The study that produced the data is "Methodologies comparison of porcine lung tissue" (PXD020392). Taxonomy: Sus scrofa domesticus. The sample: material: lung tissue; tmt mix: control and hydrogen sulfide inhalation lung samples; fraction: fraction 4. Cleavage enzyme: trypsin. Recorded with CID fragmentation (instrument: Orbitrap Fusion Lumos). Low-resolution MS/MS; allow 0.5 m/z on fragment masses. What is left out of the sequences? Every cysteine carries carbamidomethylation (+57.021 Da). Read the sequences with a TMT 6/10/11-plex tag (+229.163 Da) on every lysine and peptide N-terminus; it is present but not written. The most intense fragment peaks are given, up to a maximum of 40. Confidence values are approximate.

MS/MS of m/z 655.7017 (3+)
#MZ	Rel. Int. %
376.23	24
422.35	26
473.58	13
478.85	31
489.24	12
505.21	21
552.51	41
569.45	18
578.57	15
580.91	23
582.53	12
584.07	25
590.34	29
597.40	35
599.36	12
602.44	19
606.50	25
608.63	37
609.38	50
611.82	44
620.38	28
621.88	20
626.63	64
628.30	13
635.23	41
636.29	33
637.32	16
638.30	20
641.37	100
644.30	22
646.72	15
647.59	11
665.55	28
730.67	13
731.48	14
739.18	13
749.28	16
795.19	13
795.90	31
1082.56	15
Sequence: EFAEHIFLLMEK
Confidence in the match: 99%
Theoretical neutral mass: 1964.0847 Da
Precursor mass error: -0.7 ppm
Protein match: N-acylneuraminate cytidylyltransferase (CMAS, A0A0B8RZN2)
Position in protein: 416-427
Organism: Sus scrofa
Precursor neutral mass: 1964.083 Da
Order not shown by the fragments: E1-H5, M10-E11
Fragment annotation:
| m/z | ion |
|---|---|
| 376.23 | y1 |
| 422.35 | b5++ |
| 478.85 | b6++ |
| 505.21 | y2 or y6++ |
| 552.51 | b7++ |
| 608.63 | b8++ |
| 665.55 | b9++ |
| 730.67 | y10++ or b10++ |
| 749.28 | y4 |
| 795.90 | b11++ |